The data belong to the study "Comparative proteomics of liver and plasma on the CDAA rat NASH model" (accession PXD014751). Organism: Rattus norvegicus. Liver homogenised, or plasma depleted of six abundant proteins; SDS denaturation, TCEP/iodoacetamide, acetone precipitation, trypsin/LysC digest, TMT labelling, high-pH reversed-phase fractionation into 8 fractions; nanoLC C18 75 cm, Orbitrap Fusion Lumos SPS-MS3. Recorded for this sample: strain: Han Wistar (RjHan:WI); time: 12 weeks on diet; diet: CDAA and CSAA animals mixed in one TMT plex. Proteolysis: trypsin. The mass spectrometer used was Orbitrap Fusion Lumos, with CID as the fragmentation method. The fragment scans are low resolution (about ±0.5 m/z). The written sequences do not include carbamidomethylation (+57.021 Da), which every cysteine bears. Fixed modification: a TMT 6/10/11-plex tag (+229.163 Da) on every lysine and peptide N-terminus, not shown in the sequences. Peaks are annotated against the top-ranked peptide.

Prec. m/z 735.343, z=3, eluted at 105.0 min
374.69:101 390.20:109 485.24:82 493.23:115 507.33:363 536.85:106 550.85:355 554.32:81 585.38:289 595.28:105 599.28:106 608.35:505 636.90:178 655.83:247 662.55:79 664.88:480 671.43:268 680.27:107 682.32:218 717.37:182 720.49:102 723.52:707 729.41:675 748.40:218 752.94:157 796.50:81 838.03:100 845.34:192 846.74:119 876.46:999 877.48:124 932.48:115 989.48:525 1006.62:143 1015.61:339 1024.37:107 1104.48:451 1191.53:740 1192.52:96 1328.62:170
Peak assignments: 374.69 b4++, 507.33 b6++, 550.85 b7++, 585.38 b3+, 595.28 y5+, 599.28 b8-H2O++, 608.35 b8++, 636.90 b9++, 655.83 y12-H2O++, 664.88 y12++, 671.43 b10-H2O++, 680.27 b10++, 682.32 y6+, 748.40 b4+, 752.94 b11-H2O++, 796.50 b12-H2O++, 845.34 y7+, 876.46 b5+, 877.48 b5+ isotope, 932.48 y8+, 989.48 y9+, 1006.62 b16-H2O++, 1015.61 b16++, 1104.48 y10+, 1191.53 y11+, 1192.52 y11+ isotope, 1328.62 y12+
Candidate: QLNYQHSDGSYSTFGDR - almost certain, 99%
Molecular formula: C92[13C]4H139N26[15N]O33; Intensity explained: 75%; Cleavages seen: 11 of 16; Precursor neutral mass: 2203.007 Da; Order not fixed by the main ion series: Q1-N3, T13-D16